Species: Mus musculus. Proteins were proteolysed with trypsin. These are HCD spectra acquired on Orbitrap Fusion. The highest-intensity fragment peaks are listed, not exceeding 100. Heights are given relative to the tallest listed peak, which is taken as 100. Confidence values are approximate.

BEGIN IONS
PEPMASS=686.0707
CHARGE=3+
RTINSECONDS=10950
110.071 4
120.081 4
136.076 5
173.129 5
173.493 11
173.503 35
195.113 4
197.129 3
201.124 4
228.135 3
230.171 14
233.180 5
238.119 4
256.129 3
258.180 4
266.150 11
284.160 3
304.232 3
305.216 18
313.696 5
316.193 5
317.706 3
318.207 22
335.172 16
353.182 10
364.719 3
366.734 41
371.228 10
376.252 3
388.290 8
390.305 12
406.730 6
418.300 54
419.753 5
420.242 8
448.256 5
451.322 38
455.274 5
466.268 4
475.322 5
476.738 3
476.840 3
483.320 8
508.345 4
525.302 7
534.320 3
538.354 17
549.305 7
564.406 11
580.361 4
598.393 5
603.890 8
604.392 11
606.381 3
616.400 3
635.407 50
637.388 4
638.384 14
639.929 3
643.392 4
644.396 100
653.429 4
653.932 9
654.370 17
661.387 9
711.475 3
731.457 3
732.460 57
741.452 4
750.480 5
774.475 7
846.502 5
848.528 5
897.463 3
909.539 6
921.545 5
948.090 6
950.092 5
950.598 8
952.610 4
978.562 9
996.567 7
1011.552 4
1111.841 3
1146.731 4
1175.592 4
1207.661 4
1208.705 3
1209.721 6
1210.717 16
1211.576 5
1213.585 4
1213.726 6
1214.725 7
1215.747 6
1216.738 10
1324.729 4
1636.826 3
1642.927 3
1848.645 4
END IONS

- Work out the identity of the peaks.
  451.32: y1+ +K[TMTpro], 538.35: y2+ +S, 635.41: y3+ +P, 318.21: y3++, 732.46: y4+ +P, 366.73: y4++, 846.50: y5+ +N, 418.30: b1+ +[TMTpro]-L, 644.40: b3+ +PE, 741.45: b4+ +P, 909.54: b6+ +PA, 996.57: b7+ +S, 978.56: b7-H2O+, 390.31: a1+, 616.40: a3+, 173.13: internal-SL-CO, 195.11: internal-PP, 201.12: internal-SL, 238.12: internal-PAS-H2O, 256.13: internal-PAS, 266.15: internal-PPA, 353.18: internal-PPAS, 466.27: internal-PPASL, 305.22: intact tag

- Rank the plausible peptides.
  [TMTpro]-LPEPPASLTNPPSK[TMTpro], 99%

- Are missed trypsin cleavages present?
  Count: 0.

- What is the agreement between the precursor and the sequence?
  The calculated m/z is 686.0693, so the error is +2.0 ppm.

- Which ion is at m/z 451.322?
  m/z: 451.322 | Ion: y1+ | Description: the last residue (K), charge 1+

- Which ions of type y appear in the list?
  y1, y2, y3, y4 and y5.